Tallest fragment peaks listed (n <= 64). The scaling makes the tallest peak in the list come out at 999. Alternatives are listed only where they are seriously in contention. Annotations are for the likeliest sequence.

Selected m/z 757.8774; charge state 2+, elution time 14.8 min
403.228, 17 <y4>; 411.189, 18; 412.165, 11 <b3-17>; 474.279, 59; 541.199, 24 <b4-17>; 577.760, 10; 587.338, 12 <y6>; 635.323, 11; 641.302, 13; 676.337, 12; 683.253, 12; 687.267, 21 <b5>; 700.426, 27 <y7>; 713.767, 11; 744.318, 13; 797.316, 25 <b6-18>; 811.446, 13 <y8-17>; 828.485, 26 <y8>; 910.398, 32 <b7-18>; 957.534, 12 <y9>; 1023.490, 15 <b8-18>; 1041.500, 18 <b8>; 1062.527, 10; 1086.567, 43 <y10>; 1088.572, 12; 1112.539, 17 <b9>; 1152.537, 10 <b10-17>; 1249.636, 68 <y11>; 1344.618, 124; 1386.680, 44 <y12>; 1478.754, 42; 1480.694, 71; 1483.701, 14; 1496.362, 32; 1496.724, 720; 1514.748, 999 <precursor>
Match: QHYEEQLIAGAQK, probability 99%
Modifications: none
Monoisotopic mass: 1513.7525 Da
Mass error: -8.1 ppm
Cleavages seen: 9 of 12
Protein match: WD repeat protein-like protein (PDIGIT_LOCUS595, A0A9W4XD86)
Protein positions: 787-799
Protein's organism: Periconia digitata
Neutral mass: 1513.740 Da
Residues whose order the peaks leave open: G10-K13

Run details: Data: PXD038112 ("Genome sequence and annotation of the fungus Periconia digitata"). Material from Periconia digitata was analysed. Proteomic data were generated to support genome annotation of the fungus Periconia digitata, grown in several liquid media. Mycelium proteins were extracted sequentially with different buffers and analysed by LC-MS/MS. Experimental condition: strain: Y3 (CNCM I-4278); material: mycelium. Proteins were digested with trypsin. Mass spectrometer used: timsTOF Pro.